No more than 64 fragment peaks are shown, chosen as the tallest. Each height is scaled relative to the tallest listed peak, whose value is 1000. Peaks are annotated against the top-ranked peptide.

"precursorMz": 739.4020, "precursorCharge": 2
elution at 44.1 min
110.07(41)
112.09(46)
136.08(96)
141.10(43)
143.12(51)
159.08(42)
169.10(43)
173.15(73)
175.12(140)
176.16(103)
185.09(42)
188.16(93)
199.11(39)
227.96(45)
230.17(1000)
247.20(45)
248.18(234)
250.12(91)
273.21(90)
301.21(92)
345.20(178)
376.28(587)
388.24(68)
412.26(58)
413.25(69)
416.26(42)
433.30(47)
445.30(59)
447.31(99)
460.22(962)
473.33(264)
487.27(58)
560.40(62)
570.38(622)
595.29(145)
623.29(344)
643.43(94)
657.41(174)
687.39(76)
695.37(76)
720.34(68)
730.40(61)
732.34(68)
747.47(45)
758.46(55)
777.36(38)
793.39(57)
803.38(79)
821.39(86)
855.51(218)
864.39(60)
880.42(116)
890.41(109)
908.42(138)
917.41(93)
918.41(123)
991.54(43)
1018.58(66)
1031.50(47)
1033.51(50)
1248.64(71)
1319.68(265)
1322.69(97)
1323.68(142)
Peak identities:
376.28,y1
473.33,y2
570.38,y3
657.41,y4
758.46,y5
855.51,y6
1018.58,y7
345.20,b1
460.22,b2
623.29,b3
720.34,b4
821.39,b5
908.42,b6
803.38,b5-H2O
890.41,b6-H2O
595.29,a3
793.39,a5
730.40,precursor-H2O 2+
185.09,SP internal
199.11,PT internal
136.08,imm Y
230.17,whole tag
Potential peptides:
  [TMT6plex]-DDYPTSPPK[TMT6plex] | 99%
Calculated mass: 1476.7866 Da
Precursor mass error: +1.9 ppm
Explained intensity: 62%
Backbone bonds with an ion: 8 of 8
Source protein: Dorsal interacting protein 4 (lwr, Q7KNM2)
Organism: Drosophila melanogaster
Precursor neutral mass: 1476.789 Da
Residues whose order the peaks leave open: none

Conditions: Source species: Drosophila melanogaster. Conditions of this sample: material: embryos; time: 18-24 h after egg laying; extract: anti-HA immunoprecipitation; mixed conditions: BRWD3-HA IP and Oregon-R control IP, 3 replicates each. The enzyme used for digestion was trypsin. Recorded with HCD fragmentation (instrument: Orbitrap Fusion).